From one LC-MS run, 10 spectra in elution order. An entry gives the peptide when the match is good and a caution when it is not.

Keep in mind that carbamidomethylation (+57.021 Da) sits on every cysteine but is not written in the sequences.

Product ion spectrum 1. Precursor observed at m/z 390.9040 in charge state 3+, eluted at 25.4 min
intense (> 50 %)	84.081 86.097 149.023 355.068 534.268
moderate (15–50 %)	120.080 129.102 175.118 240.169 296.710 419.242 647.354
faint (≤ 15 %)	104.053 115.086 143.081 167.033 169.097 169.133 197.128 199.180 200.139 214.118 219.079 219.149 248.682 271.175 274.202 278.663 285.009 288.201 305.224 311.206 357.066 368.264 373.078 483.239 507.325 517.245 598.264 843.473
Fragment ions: 175.118 y1; 288.201 y2; 419.242 y3; 534.268 y4; 647.354 y5; 843.473 y7; 200.139 b2; 271.175 y2-NH3; 517.245 y4-NH3; 311.206 b3-NH3; 507.325 b5-NH3; 84.081 imm. K-NH3; 86.097 imm. L/I; 104.053 imm. M
Matches:
1. KAKPVIDMIR (prob. 99%)
Molecular formula: C52H95N15O13S
Monoisotopic mass: 1169.6954 Da
Precursor error: -4.5 ppm
Bonds covered: 7 of 9
Order not shown by the fragments: K1-A2, P4-V5

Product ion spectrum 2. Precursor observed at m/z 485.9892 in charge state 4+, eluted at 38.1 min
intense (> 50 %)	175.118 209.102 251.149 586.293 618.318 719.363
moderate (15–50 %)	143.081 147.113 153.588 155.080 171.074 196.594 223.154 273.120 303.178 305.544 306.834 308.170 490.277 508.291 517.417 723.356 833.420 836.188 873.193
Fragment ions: 175.118 y1; 303.178 y2; 618.318 y5; 209.102 b2; 308.170 b3; 508.291 b5; 490.277 b5-H2O
Matches:
1. HAVISVGCSQFHSVEQR (prob. 90%)
Molecular formula: C82H129N27O26S
Monoisotopic mass: 1939.9323 Da
Precursor error: -2.4 ppm
Bonds covered: 6 of 16
Order not shown by the fragments: H1-A2, I4-S5, V6-H12, S13-E15

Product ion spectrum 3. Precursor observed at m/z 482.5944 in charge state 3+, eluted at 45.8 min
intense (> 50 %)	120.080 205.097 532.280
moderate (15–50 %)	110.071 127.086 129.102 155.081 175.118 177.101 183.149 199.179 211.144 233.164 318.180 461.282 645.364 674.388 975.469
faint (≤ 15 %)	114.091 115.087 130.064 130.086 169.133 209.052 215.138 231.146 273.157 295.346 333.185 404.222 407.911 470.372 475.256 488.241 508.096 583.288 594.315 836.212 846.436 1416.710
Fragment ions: 461.282 y4; 231.146 y4++; 674.388 y7; 846.436 y9; 975.469 y10; 488.241 y10++; 129.102 y1-H2O; 130.086 y1-NH3; 233.164 a2; 120.080 imm. F
Matches:
1. LFPLEGDGGVTGRK (prob. 90%)
Molecular formula: C64H104N18O20
Monoisotopic mass: 1444.7674 Da
Precursor error: -4.2 ppm
Bonds covered: 4 of 13
Order not shown by the fragments: L1-L4, G6-D7, G8-V10, T11-K14

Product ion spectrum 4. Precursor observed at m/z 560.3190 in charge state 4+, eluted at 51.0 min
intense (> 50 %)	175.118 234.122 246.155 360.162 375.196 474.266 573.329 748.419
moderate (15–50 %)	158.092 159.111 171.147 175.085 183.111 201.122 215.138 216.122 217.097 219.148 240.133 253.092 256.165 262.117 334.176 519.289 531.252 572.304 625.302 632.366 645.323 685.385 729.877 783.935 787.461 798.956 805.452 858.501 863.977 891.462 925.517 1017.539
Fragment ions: 175.118 y1; 246.155 y2; 375.196 y3; 474.266 y4; 573.329 y5; 798.956 y14++; 256.165 b3; 748.419 b13++; 783.935 b14++; 158.092 y1-NH3; 685.385 y12-NH3++
Matches:
1. AALEKEPLKRPFDAVVVEAR (prob. 90%)
Molecular formula: C101H168N28O29
Monoisotopic mass: 2237.2532 Da
Precursor error: -2.8 ppm
Bonds covered: 9 of 19
Order not shown by the fragments: A1-L3, E4-E6, P7-D13

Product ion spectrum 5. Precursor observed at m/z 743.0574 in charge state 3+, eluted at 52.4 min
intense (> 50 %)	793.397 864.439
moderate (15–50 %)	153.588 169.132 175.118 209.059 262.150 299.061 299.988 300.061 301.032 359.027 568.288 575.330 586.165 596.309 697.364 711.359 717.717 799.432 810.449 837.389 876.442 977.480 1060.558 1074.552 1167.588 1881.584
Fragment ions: 175.118 y1; 568.288 y4; 793.397 y6; 864.439 y7; 1060.558 y9; 697.364 b6; 810.449 b7; 977.480 b17++
Matches:
1. SNRPELIKDNPVAPQMYVR (prob. 90%)
Molecular formula: C97H159N29O29S
Monoisotopic mass: 2226.1579 Da
Precursor error: -3.4 ppm
Bonds covered: 8 of 18
Order not shown by the fragments: S1-L6, K8-N10, P11-V12, P14-Q15, M16-Y17

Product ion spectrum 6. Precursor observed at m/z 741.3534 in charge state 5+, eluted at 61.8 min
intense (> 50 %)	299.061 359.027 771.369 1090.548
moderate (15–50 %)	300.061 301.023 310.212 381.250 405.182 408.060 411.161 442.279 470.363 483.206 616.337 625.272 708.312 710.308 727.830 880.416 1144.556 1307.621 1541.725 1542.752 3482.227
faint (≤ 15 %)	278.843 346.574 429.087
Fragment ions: 442.279 y4; 616.337 y6; 1144.556 y12; 1307.621 y13; 1541.725 y15; 771.369 y15++; 625.272 b6; 708.312 b7-H2O; 405.182 b8-H2O++; 310.212 int PIV; 381.250 int APIV; 411.161 int DAHS
Matches:
1. IHDAGMTTSSAPIVAIDAHSADPHYGPSATDSSPIGR (prob. 60%)
2. none of these (prob. 40%)

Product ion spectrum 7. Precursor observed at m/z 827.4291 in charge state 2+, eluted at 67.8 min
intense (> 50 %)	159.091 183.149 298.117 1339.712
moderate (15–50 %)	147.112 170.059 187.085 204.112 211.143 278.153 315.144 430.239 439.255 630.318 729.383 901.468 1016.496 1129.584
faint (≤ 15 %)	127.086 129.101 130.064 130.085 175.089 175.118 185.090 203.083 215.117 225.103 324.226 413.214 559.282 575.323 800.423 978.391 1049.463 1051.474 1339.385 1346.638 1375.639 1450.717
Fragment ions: 175.118 y1; 430.239 y4; 559.282 y5; 630.318 y6; 729.383 y7; 800.423 y8; 901.468 y9; 1016.496 y10; 1129.584 y11; 1339.712 y13; 315.144 b2; 413.214 y4-NH3; 298.117 b2-NH3; 183.149 int PI-CO; 185.090 int PS; 211.143 int PI; 324.226 int PIL; 439.255 int PILD; 159.091 imm. W
Matches:
1. WQPILDTAVAEPSAR (prob. 99%)
Molecular formula: C74H116N20O23
Monoisotopic mass: 1652.8522 Da
Precursor error: -5.2 ppm
Bonds covered: 10 of 14
Order not shown by the fragments: W1-Q2, P3-I4, P12-A14

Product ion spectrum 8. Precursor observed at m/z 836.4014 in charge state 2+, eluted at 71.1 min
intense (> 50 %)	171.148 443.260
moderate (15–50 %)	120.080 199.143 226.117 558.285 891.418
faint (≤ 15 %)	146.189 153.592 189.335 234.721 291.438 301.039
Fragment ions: 443.260 y4; 558.285 y5; 891.418 y8; 199.143 b2; 171.148 a2; 226.117 int PQ; 120.080 imm. F
Matches:
1. VVASFNYADFDPQAK (prob. 90%)
Molecular formula: C77H110N18O24
Monoisotopic mass: 1670.7940 Da
Precursor error: -3.5 ppm
Bonds covered: 4 of 14
Order not shown by the fragments: A3-Y7, A8-F10, P12-K15

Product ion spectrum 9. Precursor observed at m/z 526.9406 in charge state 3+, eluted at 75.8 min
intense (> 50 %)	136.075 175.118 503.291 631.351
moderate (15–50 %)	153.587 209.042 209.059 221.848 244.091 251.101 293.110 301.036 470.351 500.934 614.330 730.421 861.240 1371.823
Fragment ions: 175.118 y1; 503.291 y4; 631.351 y5; 730.421 y6; 244.091 b2; 614.330 y5-NH3; 251.101 int SY; 293.110 int YE; 136.075 imm. Y
Matches:
1. NESYELIVQSLQR (prob. 90%)
Molecular formula: C68H111N19O24
Monoisotopic mass: 1577.8049 Da
Precursor error: -3.1 ppm
Bonds covered: 5 of 12
Order not shown by the fragments: N1-E2, S3-I7, S10-Q12

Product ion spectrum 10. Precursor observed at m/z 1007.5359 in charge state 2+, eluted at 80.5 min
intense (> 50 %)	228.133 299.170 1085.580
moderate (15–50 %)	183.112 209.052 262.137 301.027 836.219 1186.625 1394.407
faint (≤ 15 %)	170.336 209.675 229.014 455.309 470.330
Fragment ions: 262.137 y2; 1085.580 y10; 1186.625 y11; 228.133 b2; 299.170 b3
Matches:
1. INALESSLTPLSDQALVDK (prob. 90%)
Molecular formula: C87H148N22O32
Monoisotopic mass: 2013.0630 Da
Precursor error: -2.9 ppm
Bonds covered: 5 of 18
Order not shown by the fragments: I1-N2, L4-L8, P10-V17, D18-K19

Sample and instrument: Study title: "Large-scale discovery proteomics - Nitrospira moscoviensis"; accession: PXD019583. Organism: Nitrospira moscoviensis. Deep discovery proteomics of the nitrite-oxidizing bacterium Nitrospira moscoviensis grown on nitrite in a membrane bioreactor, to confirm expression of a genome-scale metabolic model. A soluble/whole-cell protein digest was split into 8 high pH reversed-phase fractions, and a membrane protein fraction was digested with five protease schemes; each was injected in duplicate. The sample: run type: fraction series; strain: M-1; genome: NZ_CP011801.1; material: cells; medium: NOB mineral salts medium with nitrite; setting: membrane bioreactor, steady state; extract: soluble protein fraction, high pH reversed-phase fractionated; fraction: high pH fraction 5. Peptides were produced with trypsin as the protease. Instrument = Q Exactive.